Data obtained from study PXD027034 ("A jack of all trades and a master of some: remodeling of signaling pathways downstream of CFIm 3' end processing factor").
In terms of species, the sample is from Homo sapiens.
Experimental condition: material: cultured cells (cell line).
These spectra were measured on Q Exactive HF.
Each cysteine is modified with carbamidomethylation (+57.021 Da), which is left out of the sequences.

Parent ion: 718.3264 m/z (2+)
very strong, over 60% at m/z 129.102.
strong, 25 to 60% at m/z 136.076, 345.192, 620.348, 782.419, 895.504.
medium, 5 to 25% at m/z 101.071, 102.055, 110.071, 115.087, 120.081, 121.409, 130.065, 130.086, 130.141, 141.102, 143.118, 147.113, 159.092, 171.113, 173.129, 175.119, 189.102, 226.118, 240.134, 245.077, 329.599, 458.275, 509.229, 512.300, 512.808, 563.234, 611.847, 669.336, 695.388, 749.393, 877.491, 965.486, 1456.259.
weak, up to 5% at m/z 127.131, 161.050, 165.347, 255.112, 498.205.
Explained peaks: 120.081 imm. F | 129.102 y1-H2O | 130.086 y1-NH3 | 147.113 y1 | 345.192 b3-H3PO4 | 458.275 b4-H3PO4 | 512.300 y9-H3PO4(2+) | 512.808 y9-H3PO4(2+) M+1 | 669.336 parent-H3PO4(2+) | 695.388 y6-H3PO4 | 749.393 b7-H3PO4 | 782.419 y7-H3PO4 | 895.504 y8-H3PO4
Proposed sequence: S(ph)FKLSGFS(ph)FKK (fairly confident); or S(ph)FKLS(ph)GFSFKK (doubtful)
Elemental formula: C62H96N14O21P2
Calculated monoisotopic mass: 1434.6350 Da
Precursor error: +2.3 ppm
Protein match: Myristoylated alanine-rich C-kinase substrate (MARCKS, P29966)
Protein's organism: Homo sapiens